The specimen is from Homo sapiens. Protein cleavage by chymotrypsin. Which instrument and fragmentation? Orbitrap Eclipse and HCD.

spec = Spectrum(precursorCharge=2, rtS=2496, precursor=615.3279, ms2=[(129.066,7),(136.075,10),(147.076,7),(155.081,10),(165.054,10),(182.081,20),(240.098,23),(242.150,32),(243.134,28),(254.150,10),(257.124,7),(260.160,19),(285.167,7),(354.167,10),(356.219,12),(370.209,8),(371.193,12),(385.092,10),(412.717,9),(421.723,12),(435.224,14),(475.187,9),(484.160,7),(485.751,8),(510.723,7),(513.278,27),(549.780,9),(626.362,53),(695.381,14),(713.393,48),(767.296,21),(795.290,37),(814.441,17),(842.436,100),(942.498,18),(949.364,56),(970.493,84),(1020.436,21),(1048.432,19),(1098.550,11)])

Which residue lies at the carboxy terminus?
Leucine or isoleucine, written L/I.

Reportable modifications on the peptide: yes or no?
No, nothing to report.

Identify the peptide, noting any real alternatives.
  GARVELSEQQL, probability 0.99

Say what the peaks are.
- b2, 129.07
- y2-H2O, 242.15
- y2-NH3, 243.13
- internal QQ, 257.12
- y2, 260.16
- b3, 285.17
- y3-H2O, 370.21
- y3-NH3, 371.19
- b8-H2O 2+, 412.72
- b8 2+, 421.72
- b9 2+, 485.75
- b5, 513.28
- b10 2+, 549.78
- b6, 626.36
- b7-H2O, 695.38
- b7, 713.39
- a8, 814.44
- b8, 842.44
- a9, 942.50
- b9, 970.49
- b10, 1098.55

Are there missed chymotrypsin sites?
Uncut after L6; total 1.

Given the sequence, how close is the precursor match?
The m/z calculates to 615.3279, so the error is +0.1 ppm.

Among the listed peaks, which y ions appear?
y2.